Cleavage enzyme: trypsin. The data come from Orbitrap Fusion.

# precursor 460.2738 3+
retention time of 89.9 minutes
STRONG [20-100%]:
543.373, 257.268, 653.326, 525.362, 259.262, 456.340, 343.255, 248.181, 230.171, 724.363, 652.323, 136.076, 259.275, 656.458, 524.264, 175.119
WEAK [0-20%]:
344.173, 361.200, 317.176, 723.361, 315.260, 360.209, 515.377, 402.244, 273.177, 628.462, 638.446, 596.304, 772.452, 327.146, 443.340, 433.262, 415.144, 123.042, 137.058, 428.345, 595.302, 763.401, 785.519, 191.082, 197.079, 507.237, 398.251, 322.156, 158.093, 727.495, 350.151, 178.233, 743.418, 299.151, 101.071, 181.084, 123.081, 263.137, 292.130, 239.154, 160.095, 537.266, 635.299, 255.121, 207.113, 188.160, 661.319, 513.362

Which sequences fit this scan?
[+229.1629]-LLSLAGAYWR
P(correct): 99%

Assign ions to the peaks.
543.37 = b3; 525.36 = b3-H2O; 456.34 = b2; 343.26 = b1; 230.17 = cleaved tag; 652.32 = y5; 136.08 = Y immonium; 656.46 = b4; 524.26 = y3; 175.12 = y1; 344.17 = y2-NH3; 361.20 = y2; 723.36 = y6; 315.26 = a1; 515.38 = a3; 628.46 = a4; 638.45 = b4-H2O; 428.35 = a2; 595.30 = y4; 507.24 = y3-NH3; 322.16 = int. YW-CO; 158.09 = y1-NH3; 727.50 = b5; 350.15 = int. YW; 292.13 = int. GAY; 635.30 = y5-NH3